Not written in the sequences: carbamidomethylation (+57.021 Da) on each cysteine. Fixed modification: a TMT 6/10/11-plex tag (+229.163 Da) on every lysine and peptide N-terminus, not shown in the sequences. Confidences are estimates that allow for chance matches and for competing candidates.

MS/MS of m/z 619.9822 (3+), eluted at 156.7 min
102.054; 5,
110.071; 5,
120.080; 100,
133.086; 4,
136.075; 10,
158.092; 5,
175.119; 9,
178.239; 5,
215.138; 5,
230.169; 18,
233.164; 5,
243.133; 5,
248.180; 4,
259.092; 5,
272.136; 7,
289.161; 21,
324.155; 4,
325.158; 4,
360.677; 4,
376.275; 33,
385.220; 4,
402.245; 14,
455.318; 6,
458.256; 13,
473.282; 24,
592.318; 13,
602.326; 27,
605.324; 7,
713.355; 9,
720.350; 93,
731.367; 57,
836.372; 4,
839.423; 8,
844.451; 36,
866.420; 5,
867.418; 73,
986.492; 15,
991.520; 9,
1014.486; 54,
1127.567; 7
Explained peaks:
175.119: y1 +R
289.161: y3 +GG
402.245: y4 +L
473.282: y5 +A
602.326: y6 +E
731.367: y7 +E
844.451: y8 +I
991.520: y9 +F
458.256: b2 +NN
605.324: b3 +F
720.350: b4 +D
867.418: b5 +F
1014.486: b6 +F
1127.567: b7 +I
158.092: y1-NH3
272.136: y3-NH3
385.220: y4-NH3
713.355: y7-H2O
839.423: a5
986.492: a6
215.138: internal IE-CO
243.133: internal IE
259.092: internal EE
102.054: immonium E
120.080: immonium F
230.169: cleaved tag
Assignment: NNFDFFIEEALGGR
Confidence: 99%
Calculated monoisotopic mass: 1856.9260 Da
Precursor error: -0.7 ppm
Cleavages seen: 11 of 13
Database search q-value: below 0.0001
Order not shown by the fragments: N1-N2

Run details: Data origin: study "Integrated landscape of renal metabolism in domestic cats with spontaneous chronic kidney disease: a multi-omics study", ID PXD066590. The sample comes from Felis catus. Recorded for this sample: material: kidney cortex. The peptides result from digestion with trypsin. Instrument used: Orbitrap Fusion Lumos.